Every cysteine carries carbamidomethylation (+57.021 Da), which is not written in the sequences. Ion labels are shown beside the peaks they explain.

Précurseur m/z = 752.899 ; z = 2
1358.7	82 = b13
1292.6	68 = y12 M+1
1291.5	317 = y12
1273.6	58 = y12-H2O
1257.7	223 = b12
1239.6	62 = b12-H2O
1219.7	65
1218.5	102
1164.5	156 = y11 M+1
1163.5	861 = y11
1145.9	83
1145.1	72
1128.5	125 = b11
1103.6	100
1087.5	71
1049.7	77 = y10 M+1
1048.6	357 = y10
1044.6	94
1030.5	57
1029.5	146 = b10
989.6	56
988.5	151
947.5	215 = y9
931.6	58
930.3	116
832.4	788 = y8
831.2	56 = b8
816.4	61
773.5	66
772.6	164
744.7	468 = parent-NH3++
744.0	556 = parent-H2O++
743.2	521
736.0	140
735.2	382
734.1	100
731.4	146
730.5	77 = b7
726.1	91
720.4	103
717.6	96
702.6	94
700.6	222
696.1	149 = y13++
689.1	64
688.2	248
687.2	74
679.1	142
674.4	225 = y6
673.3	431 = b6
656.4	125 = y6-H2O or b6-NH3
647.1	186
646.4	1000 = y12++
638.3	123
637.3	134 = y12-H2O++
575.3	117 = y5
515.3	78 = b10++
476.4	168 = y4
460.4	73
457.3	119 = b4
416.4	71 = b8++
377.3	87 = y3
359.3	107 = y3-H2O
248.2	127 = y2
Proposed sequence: NVKDTN(+0.98)GTVVVETK
Reliability: confident, 99%
Alternatives: none close
Modifications: deamidation on N6 | Calculated mass: 1503.7781 Da | Intensity explained: 65% | Backbone bonds with an ion: 13 of 13 | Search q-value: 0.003 | Protein match: Clostridial hydrophobic W (FXB42_07820, A0A5D0WNU2) | Location: 329-342 | Neutral mass: 1503.783 Da | Order not fixed by the main ion series: none

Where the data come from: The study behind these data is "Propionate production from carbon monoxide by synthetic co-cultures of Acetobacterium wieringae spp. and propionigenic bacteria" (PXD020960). Species listed for the study: Acetobacterium wieringae and Anaerotignum neopropionicum DSM 3847. The sample: strain: Acetobacterium wieringae strain JM + Anaerotignum neopropionicum DSM 3847; material: cell pellet; treatment: carbon monoxide with 20 mM acetate; medium: basal medium with 1 mM formate, 0.1 g/L yeast extract, 20 mM acetate, CO/N2/CO2 (50:30:20) headspace; time: day 4; extract: SDS lysate, in-gel trypsin digest; fraction: gel slice 1. The protease used was trypsin. MS2 spectra: CID, acquired on LTQ Orbitrap. Fragment masses are of low resolution, good to about 0.5 m/z.